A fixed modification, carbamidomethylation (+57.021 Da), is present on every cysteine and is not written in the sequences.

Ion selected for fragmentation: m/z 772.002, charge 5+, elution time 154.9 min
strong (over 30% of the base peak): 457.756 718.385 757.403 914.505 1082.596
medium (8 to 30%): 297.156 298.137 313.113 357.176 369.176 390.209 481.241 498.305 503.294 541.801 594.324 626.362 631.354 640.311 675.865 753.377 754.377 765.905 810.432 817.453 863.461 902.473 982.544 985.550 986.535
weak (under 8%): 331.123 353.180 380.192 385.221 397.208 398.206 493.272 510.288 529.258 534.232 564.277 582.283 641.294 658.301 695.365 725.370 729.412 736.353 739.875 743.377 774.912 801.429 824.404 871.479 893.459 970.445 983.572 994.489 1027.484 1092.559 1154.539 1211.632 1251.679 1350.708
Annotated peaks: y3 (390.209) | y4 (503.294) | y5 (631.354) | y6 (718.385) | y7 (817.453) | y8 (914.505) | y8++ (457.756) | y9 (985.550) | y9++ (493.272) | y10 (1082.596) | y10++ (541.801) | y11 (1211.632) | b3 (385.221) | b4 (498.305) | b5 (626.362) | b6 (757.403) | b8 (982.544) | b12 (1350.708) | b12++ (675.865) | b14++ (774.912) | b15++ (810.432) | b17++ (902.473) | b14-H2O++ (765.905) | b15-H2O++ (801.429) | b21-NH3++ (1092.559) | a6 (729.412) | internal PAQ (297.156) | internal PAE (298.137) | internal ENS-H2O (313.113) | internal ENS (331.123) | internal APSP (353.180) | internal LEN (357.176) | internal PAEA (369.176) | internal PAQT (398.206) | internal PSPAQ (481.241) | internal PKPAEA (594.324)
Top candidate: RVEIQMPKPAEAPTAPSPAQTLENSEPAPVSQLQSR isolated at M+1 - fairly confident
PTMs: none
Molecular formula: C165H272N48O56S
Matched intensity: 78%
Bonds covered: 18 of 35
Taxon: Homo sapiens

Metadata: The biological source of the sample is Homo sapiens. Sample details: material: cell line; strain: OVCAR5. Proteins were cut into peptides with trypsin. Fragmentation technique: HCD.